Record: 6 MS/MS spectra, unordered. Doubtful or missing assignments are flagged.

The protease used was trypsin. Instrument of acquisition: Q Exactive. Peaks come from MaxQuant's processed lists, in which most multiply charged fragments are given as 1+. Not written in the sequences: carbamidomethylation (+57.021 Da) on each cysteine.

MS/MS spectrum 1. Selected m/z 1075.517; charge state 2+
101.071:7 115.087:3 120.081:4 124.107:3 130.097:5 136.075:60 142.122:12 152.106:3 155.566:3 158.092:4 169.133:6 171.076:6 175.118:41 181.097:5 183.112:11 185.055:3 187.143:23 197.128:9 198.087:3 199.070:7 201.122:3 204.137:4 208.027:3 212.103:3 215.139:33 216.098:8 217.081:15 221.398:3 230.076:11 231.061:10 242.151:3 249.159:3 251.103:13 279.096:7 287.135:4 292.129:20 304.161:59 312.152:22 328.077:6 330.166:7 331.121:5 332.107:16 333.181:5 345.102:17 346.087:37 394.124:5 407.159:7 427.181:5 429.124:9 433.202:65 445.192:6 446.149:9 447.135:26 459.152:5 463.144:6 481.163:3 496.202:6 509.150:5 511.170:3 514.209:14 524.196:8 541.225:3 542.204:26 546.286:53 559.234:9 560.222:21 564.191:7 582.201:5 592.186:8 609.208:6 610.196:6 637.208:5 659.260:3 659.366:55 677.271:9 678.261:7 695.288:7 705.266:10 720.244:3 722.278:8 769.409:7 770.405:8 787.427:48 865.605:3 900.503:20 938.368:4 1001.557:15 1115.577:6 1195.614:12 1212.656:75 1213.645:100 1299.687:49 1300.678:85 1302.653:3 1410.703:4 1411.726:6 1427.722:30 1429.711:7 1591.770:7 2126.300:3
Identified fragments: 175.118 (y1+), 304.161 (y2+), 433.202 (y3+), 546.286 (y4+), 659.366 (y5+), 787.427 (y6+), 900.503 (y7+), 1001.557 (y8+), 1212.656 (y10+), 1299.687 (y11+), 215.139 (b2+), 330.166 (b3+), 445.192 (b4+), 560.222 (b5+), 938.368 (b8+), 158.092 (y1-NH3+), 287.135 (y2-NH3+), 769.409 (y6-H2O+), 770.405 (y6-NH3+), 1195.614 (y10-NH3+), 1410.703 (y12-NH3+), 197.128 (b2-H2O+), 312.152 (b3-H2O+), 427.181 (b4-H2O+), 542.204 (b5-H2O+), 705.266 (b6-H2O+), 187.143 (a2+), 198.087 (internal-QS-H2O), 199.070 (internal-TD-H2O), 212.103 (internal-PN), 216.098 (internal-QS), 217.081 (internal-TD), 231.061 (internal-DN(deam)), 242.151 (internal-LQ), 251.103 (internal-DY-CO), 279.096 (internal-DY), 292.129 (internal-YQ), 332.107 (internal-TDN(deam)), 346.087 (internal-DN(deam)D), 394.124 (internal-N(deam)DY), 447.135 (internal-TDN(deam)D), 509.150 (internal-DN(deam)DY), 101.071 (imm Q), 136.075 (imm Y)
Hits:
#1 LTDN(deam)DYQSPNTLQLLEER	95%
Mods: deamidation on N4 | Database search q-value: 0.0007 | Order not shown by the fragments: L1-T2, Y6-Q7, P9-N10

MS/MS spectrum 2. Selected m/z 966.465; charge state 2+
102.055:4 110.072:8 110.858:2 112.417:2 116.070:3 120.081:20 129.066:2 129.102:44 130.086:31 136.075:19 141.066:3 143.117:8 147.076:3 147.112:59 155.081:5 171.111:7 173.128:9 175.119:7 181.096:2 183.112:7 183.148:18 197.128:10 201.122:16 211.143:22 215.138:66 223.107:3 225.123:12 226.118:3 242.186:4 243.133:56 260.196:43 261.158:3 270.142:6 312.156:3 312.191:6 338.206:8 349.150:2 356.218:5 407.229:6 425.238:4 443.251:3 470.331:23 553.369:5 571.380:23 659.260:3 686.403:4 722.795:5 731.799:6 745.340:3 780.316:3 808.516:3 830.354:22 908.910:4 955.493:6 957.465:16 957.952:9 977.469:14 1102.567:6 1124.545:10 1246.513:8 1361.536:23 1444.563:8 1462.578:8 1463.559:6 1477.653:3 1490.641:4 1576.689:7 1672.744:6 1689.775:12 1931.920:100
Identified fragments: 147.112 (y1+), 260.196 (y2+), 470.331 (y4+), 571.380 (y5+), 686.403 (y6+), 955.493 (y9+), 1102.567 (y10+), 745.340 (y13++), 1576.689 (y14+), 1689.775 (y15+), 243.133 (b2+), 356.218 (b3+), 443.251 (b4+), 830.354 (b7+), 1246.513 (b11+), 1361.536 (b12+), 1462.578 (b13+), 1672.744 (b15+), 129.102 (y1-H2O+), 130.086 (y1-NH3+), 242.186 (y2-H2O+), 553.369 (y5-H2O+), 225.123 (b2-H2O+), 338.206 (b3-H2O+), 425.238 (b4-H2O+), 1444.563 (b13-H2O+), 102.055 (a1+), 215.138 (a2+), 957.465 (prec-H2O++), 957.952 (prec-NH3++), 1931.920 (prec+), 155.081 (internal-PG), 173.128 (internal-LS-CO), 183.112 (internal-LS-H2O), 183.148 (internal-PI-CO), 201.122 (internal-LS), 211.143 (internal-PI), 312.191 (internal-TPI), 120.081 (imm F), 136.075 (imm Y)
Hits:
#1 ELLSSYDFPGDDTPIIK with a sodium ion in place of a proton (+21.982 Da); the site is not settled	90%

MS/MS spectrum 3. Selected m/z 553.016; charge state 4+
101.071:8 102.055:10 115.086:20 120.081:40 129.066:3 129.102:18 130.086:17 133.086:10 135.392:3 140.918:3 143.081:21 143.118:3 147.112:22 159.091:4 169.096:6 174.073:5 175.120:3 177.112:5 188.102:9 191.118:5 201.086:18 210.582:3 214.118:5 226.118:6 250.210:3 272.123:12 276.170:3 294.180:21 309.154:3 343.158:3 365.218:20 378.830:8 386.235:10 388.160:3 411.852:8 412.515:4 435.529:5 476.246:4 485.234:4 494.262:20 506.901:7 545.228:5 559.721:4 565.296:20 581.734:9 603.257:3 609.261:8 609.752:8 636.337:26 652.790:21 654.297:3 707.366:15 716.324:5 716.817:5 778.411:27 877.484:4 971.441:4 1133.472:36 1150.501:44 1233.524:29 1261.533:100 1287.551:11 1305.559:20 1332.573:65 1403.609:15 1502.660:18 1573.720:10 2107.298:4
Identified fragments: 147.112 (y1+), 294.180 (y2+), 365.218 (y3+), 494.262 (y4+), 565.296 (y5+), 636.337 (y6+), 707.366 (y7+), 778.411 (y8+), 877.484 (y9+), 1133.472 (b10+), 1261.533 (b11+), 1332.573 (b12+), 1502.660 (b14+), 1573.720 (b15+), 129.102 (y1-H2O+), 130.086 (y1-NH3+), 276.170 (y2-H2O+), 476.246 (y4-H2O+), 115.086 (internal-AA-CO), 143.081 (internal-AA), 201.086 (internal-AE), 214.118 (internal-AAA), 226.118 (internal-PQ), 272.123 (internal-AAE), 343.158 (internal-AAAE), 485.234 (internal-EINQ), 101.071 (imm Q), 102.055 (imm E), 120.081 (imm F)
Hits:
#1 VPQTTPDEINQAVAAAAEAFK, carrying a calcium ion in place of two protons (+37.947 Da) at an undetermined site	90%

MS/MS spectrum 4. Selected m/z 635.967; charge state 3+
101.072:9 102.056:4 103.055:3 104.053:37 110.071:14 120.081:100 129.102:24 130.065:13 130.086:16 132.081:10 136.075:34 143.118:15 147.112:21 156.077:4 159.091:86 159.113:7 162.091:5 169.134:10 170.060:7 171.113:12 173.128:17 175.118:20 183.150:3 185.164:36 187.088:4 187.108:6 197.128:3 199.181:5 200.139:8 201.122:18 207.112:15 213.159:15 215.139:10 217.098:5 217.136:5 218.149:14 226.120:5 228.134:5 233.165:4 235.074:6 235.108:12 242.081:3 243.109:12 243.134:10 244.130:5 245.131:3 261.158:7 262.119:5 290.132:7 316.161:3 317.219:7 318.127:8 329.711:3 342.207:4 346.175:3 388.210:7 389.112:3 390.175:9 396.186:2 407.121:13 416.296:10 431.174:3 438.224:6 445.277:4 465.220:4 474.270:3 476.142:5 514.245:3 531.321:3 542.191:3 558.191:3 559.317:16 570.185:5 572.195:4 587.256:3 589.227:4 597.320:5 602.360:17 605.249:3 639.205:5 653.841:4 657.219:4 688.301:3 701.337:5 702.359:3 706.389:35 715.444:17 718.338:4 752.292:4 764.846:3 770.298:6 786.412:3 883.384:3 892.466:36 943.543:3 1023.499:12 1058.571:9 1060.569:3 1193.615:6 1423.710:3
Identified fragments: 147.112 (y1+), 218.149 (y2+), 317.219 (y3+), 159.113 (y3++), 445.277 (y4+), 559.317 (y5+), 706.389 (y6+), 892.466 (y7+), 1023.499 (y8+), 235.074 (b2+), 407.121 (b4+), 570.185 (b5+), 657.219 (b6+), 770.298 (b7+), 883.384 (b8+), 129.102 (y1-H2O+), 130.086 (y1-NH3+), 200.139 (y2-H2O+), 201.122 (y2-NH3+), 438.224 (y7-NH3++), 389.112 (b4-H2O+), 639.205 (b6-H2O+), 752.292 (b7-H2O+), 542.191 (a5+), 143.118 (internal-VA-CO), 171.113 (internal-VA), 217.136 (internal-LM-CO), 228.134 (internal-QV), 243.109 (internal-NQ), 245.131 (internal-LM), 262.119 (internal-FN), 290.132 (internal-MW-CO), 318.127 (internal-MW), 390.175 (internal-FNQ), 101.072 (imm Q), 104.053 (imm M), 120.081 (imm F), 136.075 (imm Y), 159.091 (imm W)
Hits:
#1 M(ox)SGDYSLLMWFNQVAK	75%
#2 other	25%

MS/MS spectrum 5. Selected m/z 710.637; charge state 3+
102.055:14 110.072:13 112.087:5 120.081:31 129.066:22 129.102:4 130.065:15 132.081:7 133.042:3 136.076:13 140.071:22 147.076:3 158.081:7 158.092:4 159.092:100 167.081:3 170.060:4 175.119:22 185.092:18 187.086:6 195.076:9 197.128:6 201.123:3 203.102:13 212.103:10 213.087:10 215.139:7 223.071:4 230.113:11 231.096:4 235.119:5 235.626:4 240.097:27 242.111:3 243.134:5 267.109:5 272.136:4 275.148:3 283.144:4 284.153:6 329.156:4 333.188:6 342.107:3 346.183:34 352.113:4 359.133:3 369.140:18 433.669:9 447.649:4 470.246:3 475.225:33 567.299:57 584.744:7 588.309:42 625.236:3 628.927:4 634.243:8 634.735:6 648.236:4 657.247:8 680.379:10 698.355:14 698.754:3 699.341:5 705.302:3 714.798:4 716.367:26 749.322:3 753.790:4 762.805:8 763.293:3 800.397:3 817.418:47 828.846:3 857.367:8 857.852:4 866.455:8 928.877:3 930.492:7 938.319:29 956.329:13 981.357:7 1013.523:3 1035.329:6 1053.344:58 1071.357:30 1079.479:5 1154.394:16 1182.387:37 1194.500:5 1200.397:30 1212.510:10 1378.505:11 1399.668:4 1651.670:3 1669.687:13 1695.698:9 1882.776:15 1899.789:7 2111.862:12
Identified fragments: 175.119 (y1+), 346.183 (y3+), 475.225 (y4+), 588.309 (y5+), 716.367 (y6+), 817.418 (y7+), 930.492 (y8+), 714.798 (y12++), 828.846 (y14++), 857.367 (y15++), 1899.789 (y16+), 231.096 (b2+), 956.329 (b8+), 1071.357 (b9+), 1200.397 (b10+), 158.092 (y1-NH3+), 272.136 (y2-NH3+), 329.156 (y3-NH3+), 698.355 (y6-H2O+), 699.341 (y6-NH3+), 1695.698 (y15-H2O+), 1882.776 (y16-NH3+), 213.087 (b2-H2O+), 938.319 (b8-H2O+), 1053.344 (b9-H2O+), 1182.387 (b10-H2O+), 102.055 (a1+), 203.102 (a2+), 197.128 (internal-LT-H2O), 212.103 (internal-TQ-H2O), 215.139 (internal-LT), 230.113 (internal-TQ), 243.134 (internal-EI), 359.133 (internal-WGD), 112.087 (imm R-NH3), 159.092 (imm W)
Hits:
#1 ETWGDLTDDEITQLEGNR and a calcium ion in place of two protons (+37.947 Da), position not fixed by the fragments	90%

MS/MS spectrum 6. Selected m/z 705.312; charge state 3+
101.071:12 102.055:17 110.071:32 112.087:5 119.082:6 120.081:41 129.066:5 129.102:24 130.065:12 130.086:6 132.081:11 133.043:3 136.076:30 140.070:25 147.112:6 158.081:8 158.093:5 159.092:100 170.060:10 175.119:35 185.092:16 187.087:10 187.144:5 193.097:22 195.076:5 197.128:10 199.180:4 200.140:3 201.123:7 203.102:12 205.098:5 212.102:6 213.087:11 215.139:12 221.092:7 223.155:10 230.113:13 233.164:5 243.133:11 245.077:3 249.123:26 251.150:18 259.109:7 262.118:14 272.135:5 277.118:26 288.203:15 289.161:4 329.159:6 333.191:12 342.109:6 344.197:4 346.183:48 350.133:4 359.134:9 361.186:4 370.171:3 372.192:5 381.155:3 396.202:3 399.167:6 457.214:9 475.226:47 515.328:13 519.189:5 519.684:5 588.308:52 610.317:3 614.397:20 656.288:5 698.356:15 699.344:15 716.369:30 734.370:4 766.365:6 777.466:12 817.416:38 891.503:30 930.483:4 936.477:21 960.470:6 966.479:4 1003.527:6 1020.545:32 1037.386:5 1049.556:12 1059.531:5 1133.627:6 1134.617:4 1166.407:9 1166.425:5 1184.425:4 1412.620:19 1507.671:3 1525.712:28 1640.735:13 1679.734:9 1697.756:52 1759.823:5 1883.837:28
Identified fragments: 175.119 (y1+), 289.161 (y2+), 346.183 (y3+), 475.226 (y4+), 588.308 (y5+), 716.369 (y6+), 817.416 (y7+), 1059.531 (y9+), 656.288 (y11++), 1412.620 (y12+), 1525.712 (y13+), 1640.735 (y14+), 1697.756 (y15+), 1883.837 (y16+), 1184.425 (b10+), 158.093 (y1-NH3+), 272.135 (y2-NH3+), 329.159 (y3-NH3+), 457.214 (y4-H2O+), 698.356 (y6-H2O+), 699.344 (y6-NH3+), 1679.734 (y15-H2O+), 213.087 (b2-H2O+), 399.167 (b3-H2O+), 1037.386 (b9-H2O+), 1166.425 (b10-H2O+), 102.055 (a1+), 203.102 (a2+), 187.144 (internal-LT-CO), 197.128 (internal-LT-H2O), 212.102 (internal-TQ-H2O), 215.139 (internal-LT), 230.113 (internal-TQ), 243.133 (internal-EI), 359.134 (internal-WGD), 101.071 (imm Q), 112.087 (imm R-NH3), 159.092 (imm W)
Hits:
#1 ETWGDLTDDEITQLEGNR plus a sodium ion in place of a proton (+21.982 Da), site not determined	90%